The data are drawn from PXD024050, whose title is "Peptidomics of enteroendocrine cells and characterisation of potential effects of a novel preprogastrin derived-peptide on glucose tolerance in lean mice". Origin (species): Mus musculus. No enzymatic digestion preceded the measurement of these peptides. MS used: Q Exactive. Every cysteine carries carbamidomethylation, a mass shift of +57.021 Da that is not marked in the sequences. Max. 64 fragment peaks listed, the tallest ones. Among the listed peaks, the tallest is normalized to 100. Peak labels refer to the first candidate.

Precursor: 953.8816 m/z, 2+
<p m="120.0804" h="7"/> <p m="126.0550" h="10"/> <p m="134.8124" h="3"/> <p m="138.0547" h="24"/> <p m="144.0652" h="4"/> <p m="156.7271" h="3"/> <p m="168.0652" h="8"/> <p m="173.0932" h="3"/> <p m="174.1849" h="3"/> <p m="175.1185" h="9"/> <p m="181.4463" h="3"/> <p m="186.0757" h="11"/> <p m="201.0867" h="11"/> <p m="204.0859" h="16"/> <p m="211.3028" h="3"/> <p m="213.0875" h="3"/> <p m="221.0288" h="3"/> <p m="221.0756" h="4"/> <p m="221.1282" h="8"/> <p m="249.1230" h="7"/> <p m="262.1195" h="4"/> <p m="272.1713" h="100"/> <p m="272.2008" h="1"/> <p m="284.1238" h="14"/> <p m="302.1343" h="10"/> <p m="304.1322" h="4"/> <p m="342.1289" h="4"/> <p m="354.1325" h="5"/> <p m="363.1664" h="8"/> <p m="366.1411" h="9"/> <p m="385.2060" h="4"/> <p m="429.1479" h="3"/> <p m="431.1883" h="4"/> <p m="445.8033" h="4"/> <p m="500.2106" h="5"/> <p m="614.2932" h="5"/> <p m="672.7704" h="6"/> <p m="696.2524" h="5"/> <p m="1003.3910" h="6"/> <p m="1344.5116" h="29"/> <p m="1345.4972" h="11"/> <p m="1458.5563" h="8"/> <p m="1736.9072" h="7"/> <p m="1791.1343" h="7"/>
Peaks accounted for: {"175.12": "y1 +R", "272.17": "y2 +P", "1003.39": "y8", "1344.51": "y11 +PDE", "1458.56": "y12 +N", "201.09": "b2 +AE", "302.13": "b3 +T", "284.12": "b3-H2O", "431.19": "b4-H2O", "173.09": "a2", "213.09": "internal PD", "221.13": "internal TF-CO", "249.12": "internal TF", "262.12": "internal FN", "342.13": "internal PDE", "363.17": "internal TFN", "120.08": "F immonium"}
Proposed sequence: AETFNPDEEEEDNDPR (0.90)
Calculated monoisotopic mass: 1905.7501 Da; Explained intensity: 58%; Bond coverage: 7 of 15